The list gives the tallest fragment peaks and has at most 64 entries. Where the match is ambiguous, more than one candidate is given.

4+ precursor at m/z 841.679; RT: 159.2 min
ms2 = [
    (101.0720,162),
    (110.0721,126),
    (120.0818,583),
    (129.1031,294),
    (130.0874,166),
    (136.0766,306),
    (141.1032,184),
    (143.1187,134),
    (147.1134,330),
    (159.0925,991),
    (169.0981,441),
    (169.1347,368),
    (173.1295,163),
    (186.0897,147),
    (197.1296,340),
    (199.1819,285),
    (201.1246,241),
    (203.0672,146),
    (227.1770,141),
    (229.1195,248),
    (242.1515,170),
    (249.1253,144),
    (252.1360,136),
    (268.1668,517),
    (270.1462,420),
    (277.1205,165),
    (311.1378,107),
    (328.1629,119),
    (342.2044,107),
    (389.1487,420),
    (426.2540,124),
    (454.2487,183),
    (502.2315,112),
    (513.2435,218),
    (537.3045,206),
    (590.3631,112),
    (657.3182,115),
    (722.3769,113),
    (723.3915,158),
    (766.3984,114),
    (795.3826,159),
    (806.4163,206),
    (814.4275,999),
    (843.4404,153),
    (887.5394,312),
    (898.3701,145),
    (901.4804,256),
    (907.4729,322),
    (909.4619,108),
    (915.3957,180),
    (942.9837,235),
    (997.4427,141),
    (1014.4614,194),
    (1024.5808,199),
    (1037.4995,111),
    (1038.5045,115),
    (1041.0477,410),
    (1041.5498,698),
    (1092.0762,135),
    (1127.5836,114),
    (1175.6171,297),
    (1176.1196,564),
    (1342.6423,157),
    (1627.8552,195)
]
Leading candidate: SDWLNANNVPATPVAWPSQEGQNPSLSSIRK
Confidence: 90%
Competing matches: n/a
Elemental formula: C147H227N43O48 | Calculated monoisotopic mass: 3362.6644 Da | Intensity explained: 57% | Organism: Homo sapiens
What each peak is: immonium Q 101.0720 | y1-H2O 129.1031 | y1-NH3 130.0874 | y1 147.1134 | immonium W 159.0925 | b2 203.0672 | int PAT-H2O 252.1360 | int VPA 268.1668 | int PAT 270.1462 | int NNV 328.1629 | b3 389.1487 | int PVAW 454.2487 | b4 502.2315 | int PATPVA 537.3045 | y5 590.3631 | y13^2+ 722.3769 | y15^2+ 814.4275 | y8 887.5394 | b8-NH3 898.3701 | y16^2+ 907.4729 | b8 915.3957 | y17^2+ 942.9837 | b9-NH3 997.4427 | b9 1014.4614 | y19^2+ 1041.0477 | y19^2+ 13C 1041.5498 | y22^2+ 1175.6171 | y22^2+ 13C 1176.1196 | y15 1627.8552

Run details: The sample was prepared from Homo sapiens. Note that fragmentation was by HCD.